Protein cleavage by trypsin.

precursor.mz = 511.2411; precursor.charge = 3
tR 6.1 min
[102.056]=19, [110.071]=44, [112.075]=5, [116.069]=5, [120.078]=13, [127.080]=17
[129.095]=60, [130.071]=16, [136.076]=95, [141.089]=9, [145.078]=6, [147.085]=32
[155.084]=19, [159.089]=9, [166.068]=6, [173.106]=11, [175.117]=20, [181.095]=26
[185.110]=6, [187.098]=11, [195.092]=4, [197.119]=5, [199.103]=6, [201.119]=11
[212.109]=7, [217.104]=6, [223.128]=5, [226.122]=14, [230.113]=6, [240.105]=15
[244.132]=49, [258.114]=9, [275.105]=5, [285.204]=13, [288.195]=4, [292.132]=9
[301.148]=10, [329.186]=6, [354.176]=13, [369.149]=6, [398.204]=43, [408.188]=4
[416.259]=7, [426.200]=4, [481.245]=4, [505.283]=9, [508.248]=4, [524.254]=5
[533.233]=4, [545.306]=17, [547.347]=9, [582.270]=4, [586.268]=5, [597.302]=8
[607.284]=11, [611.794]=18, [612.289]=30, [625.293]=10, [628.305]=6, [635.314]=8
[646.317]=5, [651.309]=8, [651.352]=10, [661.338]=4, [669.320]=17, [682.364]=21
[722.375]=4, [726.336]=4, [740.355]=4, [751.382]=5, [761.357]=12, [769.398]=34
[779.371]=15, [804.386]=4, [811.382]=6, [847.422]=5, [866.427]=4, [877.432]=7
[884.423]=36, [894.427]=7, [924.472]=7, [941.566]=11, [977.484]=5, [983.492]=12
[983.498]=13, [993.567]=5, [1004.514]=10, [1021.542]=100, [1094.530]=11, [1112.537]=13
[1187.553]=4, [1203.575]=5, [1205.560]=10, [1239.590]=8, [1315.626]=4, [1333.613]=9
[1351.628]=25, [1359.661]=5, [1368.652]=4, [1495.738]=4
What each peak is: Imm-E = 102.056 | Imm-H = 110.071 | Imm-Y = 136.076 | y1 = 175.117 | b2-NH3 = 275.105 | b2 = 292.132 | y3 = 416.259 | int HEQL = 508.248 | y4 = 545.306 | y10-H2O++ = 611.794 | y10-NH3++ = 612.289 | y5 = 682.364 | y6-H2O = 751.382 | y6 = 769.398 | y7 = 884.423 | y8 = 983.492 | y9-H2O = 1094.530 | y9 = 1112.537 | y11-NH3 = 1351.628 | y11 = 1368.652
Putative IDs:
* YQQEVDSHEQLR: 0.99
Elemental formula: C64H98N20O24 | Calculated mass: 1530.7063 Da | Precursor error: -3.1 ppm | Share of listed intensity explained: 33% | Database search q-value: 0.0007 | Measured neutral mass: 1530.701 Da | Stretches of unproven order: Q10-L11